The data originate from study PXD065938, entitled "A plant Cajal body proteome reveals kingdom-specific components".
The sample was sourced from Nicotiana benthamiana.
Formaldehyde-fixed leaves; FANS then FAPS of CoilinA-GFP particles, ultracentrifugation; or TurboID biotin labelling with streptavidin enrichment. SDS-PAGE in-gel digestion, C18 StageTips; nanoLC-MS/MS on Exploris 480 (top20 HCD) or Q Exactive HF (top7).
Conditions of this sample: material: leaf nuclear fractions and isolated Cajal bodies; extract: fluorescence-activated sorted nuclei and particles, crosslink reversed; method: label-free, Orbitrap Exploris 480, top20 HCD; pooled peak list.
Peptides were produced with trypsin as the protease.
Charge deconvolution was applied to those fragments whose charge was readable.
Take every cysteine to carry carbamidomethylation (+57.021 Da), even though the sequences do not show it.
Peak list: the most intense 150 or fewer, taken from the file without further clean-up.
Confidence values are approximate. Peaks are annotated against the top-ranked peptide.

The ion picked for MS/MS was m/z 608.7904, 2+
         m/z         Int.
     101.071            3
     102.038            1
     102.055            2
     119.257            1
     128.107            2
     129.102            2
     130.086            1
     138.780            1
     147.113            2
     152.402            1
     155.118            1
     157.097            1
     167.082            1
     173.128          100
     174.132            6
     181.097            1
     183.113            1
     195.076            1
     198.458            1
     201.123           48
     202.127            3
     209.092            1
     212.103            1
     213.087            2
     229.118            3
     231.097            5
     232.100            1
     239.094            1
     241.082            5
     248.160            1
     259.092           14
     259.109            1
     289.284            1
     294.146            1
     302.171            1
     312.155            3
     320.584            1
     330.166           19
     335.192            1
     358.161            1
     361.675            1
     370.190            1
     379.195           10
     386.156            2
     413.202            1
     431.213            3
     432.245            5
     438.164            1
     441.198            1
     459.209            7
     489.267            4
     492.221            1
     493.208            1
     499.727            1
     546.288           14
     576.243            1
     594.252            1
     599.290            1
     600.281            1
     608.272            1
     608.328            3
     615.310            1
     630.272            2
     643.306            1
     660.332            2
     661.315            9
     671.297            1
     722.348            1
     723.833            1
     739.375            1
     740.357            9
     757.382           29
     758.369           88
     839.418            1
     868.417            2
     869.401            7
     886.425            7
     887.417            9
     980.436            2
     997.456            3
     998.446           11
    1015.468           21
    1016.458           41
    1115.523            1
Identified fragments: [(147.113, "y1"), (248.160, "y2"), (335.192, "y3"), (432.245, "y4"), (489.267, "y5"), (546.288, "y6"), (661.315, "y7"), (758.369, "y8"), (887.417, "y9"), (1016.458, "y10"), (1115.523, "y11"), (201.123, "b2"), (330.166, "b3"), (459.209, "b4"), (129.102, "y1-H2O"), (130.086, "y1-NH3"), (643.306, "y7-H2O"), (740.357, "y8-H2O"), (869.401, "y9-H2O"), (998.446, "y10-H2O"), (499.727, "y10-H2O(2+)"), (183.113, "b2-H2O"), (312.155, "b3-H2O"), (441.198, "b4-H2O"), (173.128, "a2"), (302.171, "a3"), (431.213, "a4"), (600.281, "precursor-NH3(2+)"), (212.103, "int. GGP"), (213.087, "int. PN(deam)"), (229.118, "int. VE"), (231.097, "int. EE-CO"), (241.082, "int. EE-H2O"), (259.092, "int. EE"), (358.161, "int. VEE"), (102.055, "immonium E"), (174.132, "a2 13C"), (202.127, "b2 13C"), (232.100, "int. EE-CO 13C")]
Possible identities:
1) TVEEPN(deam)GGPSTK (good)
2) TVEEPNGGPSTK picked at isotope +1 (speculative)
Formula: C50H81N13O22
Theoretical neutral mass: 1215.5619 Da
Precursor mass error: +3.6 ppm
Share of listed intensity explained: 81%
Bond coverage: 11 of 11
Neutral mass: 1215.566 Da
Stretches of unproven order: none